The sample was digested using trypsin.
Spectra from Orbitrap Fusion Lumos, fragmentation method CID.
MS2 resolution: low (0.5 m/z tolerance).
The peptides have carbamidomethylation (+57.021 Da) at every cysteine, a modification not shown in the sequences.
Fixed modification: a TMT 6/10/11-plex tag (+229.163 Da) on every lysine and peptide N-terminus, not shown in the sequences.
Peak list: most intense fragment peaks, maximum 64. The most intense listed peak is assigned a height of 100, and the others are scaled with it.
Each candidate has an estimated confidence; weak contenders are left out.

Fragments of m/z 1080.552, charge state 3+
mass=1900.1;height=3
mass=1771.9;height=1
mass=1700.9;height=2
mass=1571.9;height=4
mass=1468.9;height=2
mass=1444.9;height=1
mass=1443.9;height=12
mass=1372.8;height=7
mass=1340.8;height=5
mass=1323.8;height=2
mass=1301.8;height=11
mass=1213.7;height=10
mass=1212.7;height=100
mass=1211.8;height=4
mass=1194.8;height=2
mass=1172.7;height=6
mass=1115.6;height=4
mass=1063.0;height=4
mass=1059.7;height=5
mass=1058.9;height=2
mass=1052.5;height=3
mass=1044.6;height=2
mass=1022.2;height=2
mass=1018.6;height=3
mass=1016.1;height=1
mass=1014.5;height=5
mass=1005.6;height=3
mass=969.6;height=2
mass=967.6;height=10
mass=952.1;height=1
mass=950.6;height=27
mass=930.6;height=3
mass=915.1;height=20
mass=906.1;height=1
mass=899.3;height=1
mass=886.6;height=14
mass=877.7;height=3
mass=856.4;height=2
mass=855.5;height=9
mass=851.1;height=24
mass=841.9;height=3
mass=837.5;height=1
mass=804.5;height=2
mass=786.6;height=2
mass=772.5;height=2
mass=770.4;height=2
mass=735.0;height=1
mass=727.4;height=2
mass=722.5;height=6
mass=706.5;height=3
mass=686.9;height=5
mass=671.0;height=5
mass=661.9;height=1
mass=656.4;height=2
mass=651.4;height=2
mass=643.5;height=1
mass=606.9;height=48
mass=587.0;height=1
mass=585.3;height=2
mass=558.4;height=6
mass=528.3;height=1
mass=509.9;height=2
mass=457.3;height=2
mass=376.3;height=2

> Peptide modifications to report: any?
No, none.

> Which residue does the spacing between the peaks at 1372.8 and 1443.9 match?
Gap of 71.1 observed, consistent with residue mass 71.0 for alanine (A).

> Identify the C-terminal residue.
Lysine, i.e. K.

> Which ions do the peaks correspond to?
1212.7 y9
606.9 y9^2
950.6 b17^2
851.1 b14^2
915.1 b16^2
886.6 b15^2
1443.9 b12
1301.8 b10
1213.7 y9 13C
1372.8 b11
558.4 y8^2
1172.7 b9
722.5 b12^2
1340.8 y10
1059.7 b8
1014.5 b18^2
671.0 y10^2
686.9 b11^2
1115.6 y8
1063.0 b19^2
1571.9 b13
706.5 y4
1018.6 y7
1005.6 b18-H2O^2
930.6 b7
1900.1 b17
877.7 b15-H2O^2
1700.9 b14
1468.9 y12
786.6 b13^2
772.5 b5
1771.9 b15
1444.9 b12 13C
643.5 b4

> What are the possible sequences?
QATLESAELEAAQEAGAQPPPSQSQDK - 99%

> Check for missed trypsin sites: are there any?
It has none.

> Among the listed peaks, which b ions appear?
b4, b5, b7, b8, b9, b10, b11, b12, b13, b14, b15, b16, b17, b18 and b19.

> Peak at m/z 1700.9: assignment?
That's b14 at m/z 1700.9, in other words the first 14 residues (QATLESAELEAAQE), charge 1+.